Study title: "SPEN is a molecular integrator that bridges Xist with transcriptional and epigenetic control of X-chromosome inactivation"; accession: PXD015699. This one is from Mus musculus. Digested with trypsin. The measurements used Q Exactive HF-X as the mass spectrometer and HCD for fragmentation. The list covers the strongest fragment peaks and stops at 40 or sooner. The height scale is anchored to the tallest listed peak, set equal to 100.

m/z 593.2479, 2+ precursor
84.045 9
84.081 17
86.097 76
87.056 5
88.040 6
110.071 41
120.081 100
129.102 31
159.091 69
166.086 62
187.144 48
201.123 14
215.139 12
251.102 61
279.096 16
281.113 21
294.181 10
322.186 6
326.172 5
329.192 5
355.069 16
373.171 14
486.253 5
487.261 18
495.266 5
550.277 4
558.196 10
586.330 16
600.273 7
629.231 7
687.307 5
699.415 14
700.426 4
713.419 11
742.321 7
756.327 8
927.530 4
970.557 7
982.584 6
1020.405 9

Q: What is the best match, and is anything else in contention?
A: {"DYLAHSSMDF": "99%"}

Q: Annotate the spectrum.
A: {"imm L/I": 86.097, "a1": 88.040, "imm H": 110.071, "imm F": 120.081, "y1": 166.086, "a2": 251.102, "b2": 279.096, "y2": 281.113, "int LAH": 322.186, "b5": 600.273, "b6": 687.307, "b7-H2O": 756.327, "b9": 1020.405}
Probably co-isolated: SGIDILVGTPGR, charge 2, m/z 592.84; its peaks: y3 329.192, b4 373.171, b5 486.253, y5 487.261, y6 586.330, y7 699.415